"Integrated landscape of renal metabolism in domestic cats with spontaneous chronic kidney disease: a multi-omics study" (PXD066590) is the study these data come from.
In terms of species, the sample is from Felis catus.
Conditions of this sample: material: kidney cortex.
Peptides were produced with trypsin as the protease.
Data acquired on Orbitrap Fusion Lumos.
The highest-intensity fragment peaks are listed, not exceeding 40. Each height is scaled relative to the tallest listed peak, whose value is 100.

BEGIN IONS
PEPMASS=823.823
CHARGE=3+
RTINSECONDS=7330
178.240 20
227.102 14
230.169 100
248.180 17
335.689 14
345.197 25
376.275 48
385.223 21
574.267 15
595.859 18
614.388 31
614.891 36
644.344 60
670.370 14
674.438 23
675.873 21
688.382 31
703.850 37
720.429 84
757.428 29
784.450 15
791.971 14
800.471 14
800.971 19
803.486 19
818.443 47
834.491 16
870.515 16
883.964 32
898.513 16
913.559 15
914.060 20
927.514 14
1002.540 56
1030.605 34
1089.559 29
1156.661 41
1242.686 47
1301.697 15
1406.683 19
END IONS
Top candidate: (+229.16)-DAIDLIK(+229.16)PDQVEGIQK(+229.16) [almost certain]
Calculated mass: 2468.4459 Da; Cleavages seen: 10 of 15; Taxon: Felis catus
Fragment assignments: intact tag (230.17), b9++ (720.43), b4 (644.34), y1 (376.28), y9 (1242.69), b7++ M+1 (614.89), y7 (1030.61), b7++ (614.39), b5 (757.43), b1 (345.20), y4 (674.44), y12++ M+1 (914.06), y5 (803.49), y10++ M+1 (800.97), b6 (870.52), b12++ (898.51), b10++ (784.45), y12++ (913.56), y10++ (800.47)